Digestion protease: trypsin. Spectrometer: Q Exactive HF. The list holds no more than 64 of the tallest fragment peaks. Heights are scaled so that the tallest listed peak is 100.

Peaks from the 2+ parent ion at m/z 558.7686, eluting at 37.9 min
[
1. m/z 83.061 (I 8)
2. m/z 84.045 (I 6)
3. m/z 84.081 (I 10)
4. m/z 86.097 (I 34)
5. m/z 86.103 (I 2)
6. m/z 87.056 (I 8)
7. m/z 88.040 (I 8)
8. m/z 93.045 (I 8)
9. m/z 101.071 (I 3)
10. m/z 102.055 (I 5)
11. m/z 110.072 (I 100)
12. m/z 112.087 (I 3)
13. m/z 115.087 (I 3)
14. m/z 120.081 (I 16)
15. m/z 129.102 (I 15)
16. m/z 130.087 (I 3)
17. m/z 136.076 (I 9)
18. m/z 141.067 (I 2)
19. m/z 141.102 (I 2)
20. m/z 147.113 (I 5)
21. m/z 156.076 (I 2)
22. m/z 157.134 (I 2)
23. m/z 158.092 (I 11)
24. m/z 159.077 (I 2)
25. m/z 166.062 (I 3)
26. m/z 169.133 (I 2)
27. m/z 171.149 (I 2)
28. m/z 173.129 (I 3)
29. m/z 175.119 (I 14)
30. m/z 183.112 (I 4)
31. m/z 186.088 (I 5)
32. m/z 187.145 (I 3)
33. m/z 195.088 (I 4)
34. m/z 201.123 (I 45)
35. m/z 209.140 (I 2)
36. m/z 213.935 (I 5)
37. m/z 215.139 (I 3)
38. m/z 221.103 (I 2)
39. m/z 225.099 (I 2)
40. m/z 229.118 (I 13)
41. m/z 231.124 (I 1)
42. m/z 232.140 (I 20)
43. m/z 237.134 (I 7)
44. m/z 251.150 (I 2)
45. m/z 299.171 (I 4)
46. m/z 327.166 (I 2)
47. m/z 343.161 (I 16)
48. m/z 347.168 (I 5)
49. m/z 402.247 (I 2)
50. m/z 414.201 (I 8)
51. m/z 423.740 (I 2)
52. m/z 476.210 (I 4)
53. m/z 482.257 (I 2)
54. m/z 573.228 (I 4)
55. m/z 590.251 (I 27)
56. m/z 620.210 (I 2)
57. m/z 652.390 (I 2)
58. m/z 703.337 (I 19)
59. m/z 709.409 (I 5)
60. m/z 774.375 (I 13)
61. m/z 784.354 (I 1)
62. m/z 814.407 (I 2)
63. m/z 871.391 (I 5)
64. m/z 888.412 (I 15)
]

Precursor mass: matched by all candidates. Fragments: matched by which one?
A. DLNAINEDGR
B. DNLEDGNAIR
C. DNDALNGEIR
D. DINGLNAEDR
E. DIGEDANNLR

A - DLNAINEDGR.

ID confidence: 99%
Fragment ions: 84.045 Imm-E-H2O | 86.097 Imm-L/I | 87.056 Imm-N | 88.040 a1 | 102.055 Imm-E | 112.087 Imm-R-NH3 | 158.092 y1-NH3 | 175.119 y1 | 186.088 internal-NA | 201.123 a2 | 229.118 b2 | 232.140 y2 | 299.171 internal-LNA | 343.161 b3 | 347.168 y3 | 414.201 b4 | 476.210 y4 | 573.228 y5-NH3 | 590.251 y5 | 703.337 y6 | 774.375 y7 | 871.391 y8-NH3 | 888.412 y8